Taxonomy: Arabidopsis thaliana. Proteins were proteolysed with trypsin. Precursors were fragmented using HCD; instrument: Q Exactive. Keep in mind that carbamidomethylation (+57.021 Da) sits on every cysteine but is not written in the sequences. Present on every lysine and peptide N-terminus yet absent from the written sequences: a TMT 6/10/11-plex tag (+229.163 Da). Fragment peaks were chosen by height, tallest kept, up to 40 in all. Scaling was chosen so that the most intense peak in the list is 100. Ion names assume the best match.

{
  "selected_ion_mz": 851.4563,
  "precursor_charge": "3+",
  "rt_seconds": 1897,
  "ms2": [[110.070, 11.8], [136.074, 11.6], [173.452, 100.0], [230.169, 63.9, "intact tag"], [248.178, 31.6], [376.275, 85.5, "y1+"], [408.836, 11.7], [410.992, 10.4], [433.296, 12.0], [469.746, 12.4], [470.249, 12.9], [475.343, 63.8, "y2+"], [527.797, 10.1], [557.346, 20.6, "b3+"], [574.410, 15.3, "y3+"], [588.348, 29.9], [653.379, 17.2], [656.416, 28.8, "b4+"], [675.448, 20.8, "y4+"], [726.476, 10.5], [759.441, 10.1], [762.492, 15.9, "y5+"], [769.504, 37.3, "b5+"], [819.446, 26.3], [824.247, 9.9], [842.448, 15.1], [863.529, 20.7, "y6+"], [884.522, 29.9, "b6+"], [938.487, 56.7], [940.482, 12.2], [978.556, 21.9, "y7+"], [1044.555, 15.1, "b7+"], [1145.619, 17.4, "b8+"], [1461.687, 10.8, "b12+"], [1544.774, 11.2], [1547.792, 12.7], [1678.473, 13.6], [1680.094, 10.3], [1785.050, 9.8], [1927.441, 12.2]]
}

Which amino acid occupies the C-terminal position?
K, that is, lysine.

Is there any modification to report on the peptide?
No.

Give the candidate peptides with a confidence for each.
1. VLDVIDCTGSGDIDTSTVVK [0.99]